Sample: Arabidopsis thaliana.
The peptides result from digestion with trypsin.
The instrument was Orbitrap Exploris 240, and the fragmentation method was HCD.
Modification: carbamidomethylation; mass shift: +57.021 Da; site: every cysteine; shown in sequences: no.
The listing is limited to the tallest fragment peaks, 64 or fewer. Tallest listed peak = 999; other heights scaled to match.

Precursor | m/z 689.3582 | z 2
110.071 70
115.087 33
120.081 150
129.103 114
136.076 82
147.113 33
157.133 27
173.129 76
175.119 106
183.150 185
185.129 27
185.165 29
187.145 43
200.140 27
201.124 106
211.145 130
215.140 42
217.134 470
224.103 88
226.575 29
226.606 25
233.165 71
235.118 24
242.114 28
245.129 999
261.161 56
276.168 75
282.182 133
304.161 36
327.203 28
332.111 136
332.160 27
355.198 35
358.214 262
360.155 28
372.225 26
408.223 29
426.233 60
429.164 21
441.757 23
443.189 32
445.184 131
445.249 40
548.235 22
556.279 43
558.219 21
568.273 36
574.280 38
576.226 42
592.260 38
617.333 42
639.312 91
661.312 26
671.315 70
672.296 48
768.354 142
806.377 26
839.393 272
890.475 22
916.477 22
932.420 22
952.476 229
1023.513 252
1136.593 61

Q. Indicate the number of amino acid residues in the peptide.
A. The peptide has 13 residues.

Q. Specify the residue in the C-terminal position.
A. Arginine (R)

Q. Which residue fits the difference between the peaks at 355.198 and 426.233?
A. Measured gap 71.035 versus residue mass 71.037: a match to alanine (A).

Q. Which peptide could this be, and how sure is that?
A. GSPLALAQ[Deamidated]AYETR (very strong, 99%)

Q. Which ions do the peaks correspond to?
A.
839.393	y7
1023.513	y9
952.476	y8
768.354	y6
282.182	int. PLA
175.119	y1
639.312	y5
224.103	b3-H2O
136.076	imm. Y
276.168	y2
1136.593	y10
426.233	b5
617.333	y11++
568.273	y4
355.198	b4
408.223	b5-H2O
242.114	b3
327.203	a4